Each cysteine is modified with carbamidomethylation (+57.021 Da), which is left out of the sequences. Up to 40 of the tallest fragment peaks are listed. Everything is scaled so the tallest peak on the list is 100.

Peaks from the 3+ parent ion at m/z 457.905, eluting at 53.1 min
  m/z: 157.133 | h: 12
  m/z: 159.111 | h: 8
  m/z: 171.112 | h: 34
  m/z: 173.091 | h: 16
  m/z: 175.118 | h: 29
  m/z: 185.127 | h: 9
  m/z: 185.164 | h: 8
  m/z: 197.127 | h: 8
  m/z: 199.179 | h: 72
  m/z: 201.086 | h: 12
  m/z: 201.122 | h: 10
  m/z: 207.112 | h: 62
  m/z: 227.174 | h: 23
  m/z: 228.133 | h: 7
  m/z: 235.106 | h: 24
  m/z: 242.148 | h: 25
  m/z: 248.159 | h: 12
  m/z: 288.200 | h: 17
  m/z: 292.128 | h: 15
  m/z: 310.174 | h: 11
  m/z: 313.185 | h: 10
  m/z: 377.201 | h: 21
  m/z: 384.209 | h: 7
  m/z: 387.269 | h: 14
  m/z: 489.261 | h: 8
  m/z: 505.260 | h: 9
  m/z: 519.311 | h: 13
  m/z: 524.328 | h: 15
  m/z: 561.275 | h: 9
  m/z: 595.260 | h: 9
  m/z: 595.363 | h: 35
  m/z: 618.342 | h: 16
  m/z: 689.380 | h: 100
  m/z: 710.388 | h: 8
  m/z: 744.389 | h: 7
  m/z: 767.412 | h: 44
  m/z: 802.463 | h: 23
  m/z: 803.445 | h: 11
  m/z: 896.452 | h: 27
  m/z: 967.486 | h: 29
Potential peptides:
1) YAGLAEGDAHVIR | 99%
Mods: none
Chemical formula: C60H94N18O19
Theoretical neutral mass: 1370.6943 Da
Backbone bonds with an ion: 11 of 12
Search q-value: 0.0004
Peak labels:
mz,ion
175.118,y1
207.112,a2
235.106,b2
242.148,int AGL
288.200,y2
292.128,b3
313.185,int AGLA
384.209,y7++
387.269,y3
524.328,y4
595.363,y5
710.388,y6
767.412,y7
896.452,y8
967.486,y9

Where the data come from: Cleaved with trypsin. Which instrument? Q Exactive.